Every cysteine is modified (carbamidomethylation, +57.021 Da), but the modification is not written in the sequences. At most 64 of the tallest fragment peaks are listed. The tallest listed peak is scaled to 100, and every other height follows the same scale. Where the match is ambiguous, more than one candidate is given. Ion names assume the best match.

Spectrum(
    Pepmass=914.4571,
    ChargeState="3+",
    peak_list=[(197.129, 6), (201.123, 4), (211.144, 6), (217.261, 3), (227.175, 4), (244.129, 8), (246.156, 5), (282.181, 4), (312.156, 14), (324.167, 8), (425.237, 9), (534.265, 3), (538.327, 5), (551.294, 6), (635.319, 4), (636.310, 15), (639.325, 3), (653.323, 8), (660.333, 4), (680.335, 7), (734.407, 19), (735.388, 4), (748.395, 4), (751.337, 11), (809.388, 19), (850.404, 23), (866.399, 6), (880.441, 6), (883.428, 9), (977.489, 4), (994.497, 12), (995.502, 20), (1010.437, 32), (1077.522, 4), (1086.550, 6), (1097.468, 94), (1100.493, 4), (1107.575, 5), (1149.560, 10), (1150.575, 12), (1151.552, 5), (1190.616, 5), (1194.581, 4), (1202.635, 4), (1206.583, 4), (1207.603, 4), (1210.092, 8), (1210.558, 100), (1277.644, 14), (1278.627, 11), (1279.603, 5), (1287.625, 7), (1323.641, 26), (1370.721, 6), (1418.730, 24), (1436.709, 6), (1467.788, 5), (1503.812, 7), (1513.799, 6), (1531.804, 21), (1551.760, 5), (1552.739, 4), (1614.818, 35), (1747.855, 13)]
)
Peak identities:
mz,ion
246.156,y(2) +AR
636.310,y(5) +NFE
751.337,y(6) +D
850.404,y(7) +V
1010.437,y(8) +C
1097.468,y(9) +S
1210.558,y(10) +L
1323.641,y(11) +I
1436.709,y(12) +L
1551.760,y(13) +D
1747.855,y(15) +PV
324.167,b(3) +VSH
551.294,b(6) +GGL
680.335,b(7) +E
866.399,b(9) +EG
994.497,b(10) +K
1190.616,b(12) +PV
653.323,b(13)^2 +D
1418.730,b(14) +L
1531.804,b(15) +I
1287.625,b(13)-18
1513.799,b(15)-18
1503.812,a(15)
197.129,int. PV
201.123,int. LS
227.175,int. LI
312.156,int. PVD
425.237,int. PVDL
538.327,int. PVDLI
Peptide: VSHGGLEEGKPVDLILSCVDNFEAR
Certainty: 99%
PTMs: only the fixed ones; Chemical formula: C118H189N33O40S; Precursor mass error: +0.2 ppm; Share of listed intensity explained: 64%; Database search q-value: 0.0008; Protein: Ubiquitin-like modifier-activating enzyme 5 (uba5, X1WER2); Residues: 160-184; Protein's organism: Danio rerio; Order taken from the database: V1-H3, G4-L6, E8-G9, P11-V12, N21-E23, A24-R25

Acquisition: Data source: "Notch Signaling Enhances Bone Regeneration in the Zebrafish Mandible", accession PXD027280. Sample origin: Danio rerio. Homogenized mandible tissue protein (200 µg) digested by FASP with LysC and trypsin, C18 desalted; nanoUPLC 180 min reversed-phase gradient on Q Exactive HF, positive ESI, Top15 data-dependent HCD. Sample details: material: regenerating mandible tissue. Peptides were generated by digestion with trypsin. Note that the instrument was Q Exactive HF. These are deconvoluted peaks, so an ion of higher charge, the precursor included, can appear at its 1+ m/z.